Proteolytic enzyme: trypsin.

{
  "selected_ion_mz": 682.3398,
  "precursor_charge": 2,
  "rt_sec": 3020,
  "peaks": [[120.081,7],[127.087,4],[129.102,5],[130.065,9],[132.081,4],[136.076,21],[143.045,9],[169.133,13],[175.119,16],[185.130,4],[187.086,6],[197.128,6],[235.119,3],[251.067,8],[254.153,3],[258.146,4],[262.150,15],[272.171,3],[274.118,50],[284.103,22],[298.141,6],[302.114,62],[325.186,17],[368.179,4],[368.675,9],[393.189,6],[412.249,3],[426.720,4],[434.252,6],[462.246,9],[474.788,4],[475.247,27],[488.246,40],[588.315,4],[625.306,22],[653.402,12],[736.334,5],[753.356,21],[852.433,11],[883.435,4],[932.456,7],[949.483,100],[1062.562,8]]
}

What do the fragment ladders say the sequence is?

Precursor neutral mass is 1362.665 Da (m/z 682.3398, charge state 2+).

y ladder, starting at 19.018 for water plus a proton, read from the C-terminus:
y1 175.119: +156.101 = R
y2 262.150: +87.031 = S
y4 488.246: +226.096 = maybe E + P; order not shown
y5 625.306: +137.060 = H
y6 753.356: +128.050 = Q
y7 852.433: +99.077 = V
y8 949.483: +97.050 = P
y9 1062.562: +113.079 = L/I
Spacing between the final y ion and MH+: 301.11 = maybe D + W; order not shown

Sequence with mass gaps: <gap 301.11>LPVQH<gap 226.096>SR. Any L could be I.

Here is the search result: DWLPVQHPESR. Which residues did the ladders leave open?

301.11 = DW (calculated 301.106)
226.096 = PE (calculated 226.095)
The peptide's calculated mass is 1362.668 Da.

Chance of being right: 99%
Assignments: 175.119 is y1, 262.150 is y2, 488.246 is y4, 625.306 is y5, 753.356 is y6, 852.433 is y7, 426.720 is y7^2, 949.483 is y8, 475.247 is y8^2, 1062.562 is y9, 302.114 is b2, 736.334 is y6-NH3, 368.179 is y6-H2O^2, 368.675 is y6-NH3^2, 932.456 is y8-NH3, 284.103 is b2-H2O, 274.118 is a2, 169.133 is int(PV-CO), 197.128 is int(PV), 235.119 is int(HP), 325.186 is int(PVQ), 462.246 is int(PVQH)